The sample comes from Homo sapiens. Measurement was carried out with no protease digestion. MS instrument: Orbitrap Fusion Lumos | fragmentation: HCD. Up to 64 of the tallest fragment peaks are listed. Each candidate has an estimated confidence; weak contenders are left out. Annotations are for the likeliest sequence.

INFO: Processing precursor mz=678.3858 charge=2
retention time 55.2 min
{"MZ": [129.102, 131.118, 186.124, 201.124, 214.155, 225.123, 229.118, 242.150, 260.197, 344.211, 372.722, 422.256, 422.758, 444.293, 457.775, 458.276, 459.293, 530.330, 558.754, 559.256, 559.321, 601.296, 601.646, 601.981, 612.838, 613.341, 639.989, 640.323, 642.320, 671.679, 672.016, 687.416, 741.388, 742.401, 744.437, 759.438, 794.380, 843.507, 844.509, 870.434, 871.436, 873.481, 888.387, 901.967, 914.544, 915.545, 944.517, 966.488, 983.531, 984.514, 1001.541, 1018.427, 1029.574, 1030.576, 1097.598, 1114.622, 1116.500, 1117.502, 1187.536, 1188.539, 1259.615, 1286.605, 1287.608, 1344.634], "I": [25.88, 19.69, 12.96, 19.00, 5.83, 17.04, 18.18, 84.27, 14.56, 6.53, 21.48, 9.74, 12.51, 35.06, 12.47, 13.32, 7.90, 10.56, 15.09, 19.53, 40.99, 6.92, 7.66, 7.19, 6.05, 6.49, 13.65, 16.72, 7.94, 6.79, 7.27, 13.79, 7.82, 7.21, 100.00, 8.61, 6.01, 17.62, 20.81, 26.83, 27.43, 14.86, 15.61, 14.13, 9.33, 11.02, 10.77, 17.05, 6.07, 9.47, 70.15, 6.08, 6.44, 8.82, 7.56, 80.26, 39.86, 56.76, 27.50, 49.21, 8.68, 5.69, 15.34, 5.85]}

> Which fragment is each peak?
y(2) 260.197, y(4) 459.293, y(5) 530.330, y(7) 759.438, y(8) 873.481, y(9) 944.517, y(10) 1001.541, y(11) 1114.622, b(2) 242.150, b(12)(2+) 612.838, y(10)-H2O 983.531, y(10)-NH3 984.514, y(11)-NH3 1097.598, b(2)-NH3 225.123, a(2) 214.155, b(12)(2+) M+1 613.341

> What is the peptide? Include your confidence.
LQIGANTQAAQKL
Certainty: 99%
Lower-ranked matches: none in contention
Probably mixed in: VEGAREVEMDAVGKDGRVI [z=3] - b(2) 229.118, y(4) 444.293, y(5) 559.321, b(6) 642.320, y(6) 687.416, b(7) 741.388, y(7) 744.437, y(8) 843.507, b(8) 870.434, y(9) 914.544, y(10) 1029.574, b(10) 1116.500, b(11) 1187.536, b(12) 1286.605